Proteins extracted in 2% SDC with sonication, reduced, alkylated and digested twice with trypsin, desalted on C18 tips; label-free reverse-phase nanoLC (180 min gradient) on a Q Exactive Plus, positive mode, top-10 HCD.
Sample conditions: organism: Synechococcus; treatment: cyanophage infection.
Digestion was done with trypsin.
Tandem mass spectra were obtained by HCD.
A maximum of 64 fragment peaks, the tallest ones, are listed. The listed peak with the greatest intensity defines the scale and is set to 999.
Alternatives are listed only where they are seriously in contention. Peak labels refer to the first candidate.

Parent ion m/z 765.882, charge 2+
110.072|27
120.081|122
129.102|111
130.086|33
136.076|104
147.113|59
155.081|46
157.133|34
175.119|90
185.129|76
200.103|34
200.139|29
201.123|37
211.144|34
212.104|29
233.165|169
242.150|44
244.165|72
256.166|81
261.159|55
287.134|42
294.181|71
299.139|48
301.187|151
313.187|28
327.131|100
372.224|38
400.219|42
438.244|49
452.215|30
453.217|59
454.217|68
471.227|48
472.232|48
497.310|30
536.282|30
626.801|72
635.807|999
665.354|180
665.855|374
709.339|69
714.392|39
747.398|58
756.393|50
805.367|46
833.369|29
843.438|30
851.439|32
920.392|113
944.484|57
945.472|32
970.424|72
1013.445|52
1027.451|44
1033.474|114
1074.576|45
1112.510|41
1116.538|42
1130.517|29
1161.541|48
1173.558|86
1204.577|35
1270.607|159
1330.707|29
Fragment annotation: 147.113 y1, 244.165 y2, 438.244 y3, 714.392 y5, 843.438 y6, 944.484 y7, 1116.538 y9, 1173.558 y10, 1270.607 y11, 635.807 y11^2, 709.339 y12^2, 261.159 b2, 129.102 y1-H2O, 130.086 y1-NH3, 626.801 y11-H2O^2, 233.165 a2, 155.081 PG internal, 212.104 PGG internal, 327.131 PGGD internal, 110.072 imm. H, 120.081 imm. F, 136.076 imm. Y, 945.472 y7 isotope
Peptide candidates:
1) IFPGGDTEYLH(+57.02)PK, probability 0.65